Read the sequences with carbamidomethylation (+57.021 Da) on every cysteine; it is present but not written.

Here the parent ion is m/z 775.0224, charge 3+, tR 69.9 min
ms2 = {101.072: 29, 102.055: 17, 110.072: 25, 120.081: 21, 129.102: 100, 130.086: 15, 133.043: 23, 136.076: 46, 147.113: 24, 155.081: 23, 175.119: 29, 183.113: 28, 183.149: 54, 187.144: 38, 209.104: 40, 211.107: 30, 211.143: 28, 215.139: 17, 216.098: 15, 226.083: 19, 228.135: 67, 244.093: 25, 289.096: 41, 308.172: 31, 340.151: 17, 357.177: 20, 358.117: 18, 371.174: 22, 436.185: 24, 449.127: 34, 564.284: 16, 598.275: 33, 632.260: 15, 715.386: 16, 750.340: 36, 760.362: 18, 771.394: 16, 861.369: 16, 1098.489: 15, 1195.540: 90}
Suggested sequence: INEPICQCLPGYQGEKCEK (fairly high, 90%)
Mods: only the fixed ones; Chemical formula: C97H155N27O33S3; Intensity explained: 55%; Protein match: Slit homolog 2 protein (SLIT2, O94813); Location: 1140-1158; Observed mass: 2322.045 Da; Residues whose order the peaks leave open: I1-N2, P4-L9, G11-Q13, G14-E15, C17-E18
Explained peaks: 147.113 y1, 436.185 y3, 564.284 y4, 750.340 y6, 1098.489 y9, 1195.540 y10, 598.275 y10++, 228.135 b2, 357.177 b3, 129.102 y1-H2O, 130.086 y1-NH3, 211.107 b2-NH3, 340.151 b3-NH3, 371.174 internal PIC, 449.127 internal CQC, 101.072 immonium Q, 102.055 immonium E, 133.043 immonium C(cam), 136.076 immonium Y

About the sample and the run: The sample analysed here came from Homo sapiens. Cleavage enzyme: trypsin. These are HCD spectra.